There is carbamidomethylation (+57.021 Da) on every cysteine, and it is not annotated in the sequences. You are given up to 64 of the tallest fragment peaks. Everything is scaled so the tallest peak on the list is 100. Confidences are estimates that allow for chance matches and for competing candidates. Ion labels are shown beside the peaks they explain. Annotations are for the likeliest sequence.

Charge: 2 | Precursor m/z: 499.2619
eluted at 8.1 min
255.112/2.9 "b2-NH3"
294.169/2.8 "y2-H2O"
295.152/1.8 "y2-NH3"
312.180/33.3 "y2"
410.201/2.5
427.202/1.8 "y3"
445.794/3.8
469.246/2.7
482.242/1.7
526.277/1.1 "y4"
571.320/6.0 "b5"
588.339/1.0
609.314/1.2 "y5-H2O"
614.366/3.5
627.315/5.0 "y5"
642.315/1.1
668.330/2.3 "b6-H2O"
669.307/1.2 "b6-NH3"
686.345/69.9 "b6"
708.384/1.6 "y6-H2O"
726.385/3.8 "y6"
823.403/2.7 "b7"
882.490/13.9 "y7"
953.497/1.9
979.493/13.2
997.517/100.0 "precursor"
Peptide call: DRVTVDHR
Match probability: 0.99
Mods: none
Precursor mass error: -0.8 ppm
Matched intensity: 89%
Backbone bonds with an ion: 7 of 7
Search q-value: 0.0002
Observed mass: 996.509 Da

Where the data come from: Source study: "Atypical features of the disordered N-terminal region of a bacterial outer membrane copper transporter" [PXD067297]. The analysed material came from Caulobacter vibrioides NA1000. Experimental condition: strain: NA1000; medium: PYE. Enzymatic digestion was performed using trypsin. Acquired on timsTOF Pro.